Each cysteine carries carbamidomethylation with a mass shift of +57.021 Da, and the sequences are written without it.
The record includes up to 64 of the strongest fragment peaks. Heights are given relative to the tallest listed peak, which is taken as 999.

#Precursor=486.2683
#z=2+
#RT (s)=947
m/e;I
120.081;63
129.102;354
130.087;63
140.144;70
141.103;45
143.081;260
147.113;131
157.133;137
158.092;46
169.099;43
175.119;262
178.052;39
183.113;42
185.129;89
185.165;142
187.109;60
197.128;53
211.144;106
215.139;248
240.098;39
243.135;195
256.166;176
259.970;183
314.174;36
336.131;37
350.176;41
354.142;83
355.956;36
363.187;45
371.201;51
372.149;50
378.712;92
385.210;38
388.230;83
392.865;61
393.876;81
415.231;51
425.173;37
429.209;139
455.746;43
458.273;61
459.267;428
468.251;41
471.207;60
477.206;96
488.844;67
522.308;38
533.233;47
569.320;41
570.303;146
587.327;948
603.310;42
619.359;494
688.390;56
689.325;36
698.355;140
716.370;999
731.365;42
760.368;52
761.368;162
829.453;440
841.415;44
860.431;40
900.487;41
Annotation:
143.081	b2
157.133	AL-CO internal
158.092	y1-NH3
175.119	y1
185.129	AL internal
215.139	LE-CO internal
243.135	LE internal
256.166	b3
314.174	ALE internal
350.176	y6-NH3++
371.201	y3-NH3
385.210	b4
388.230	y3
415.231	y7++
459.267	y4
570.303	y5-NH3
587.327	y5
698.355	b7
716.370	y6
829.453	y7
900.487	y8
Best candidate: AALEQANVR
Probability correct: 99%
Formula: C40H70N14O14
Intensity explained: 58%
Bonds covered: 8 of 8
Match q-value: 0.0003
Neutral mass: 970.522 Da
Order not fixed by the main ion series: none

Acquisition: Digestion was done with trypsin. Instrument used: LTQ Orbitrap Elite. Fragmentation used: HCD.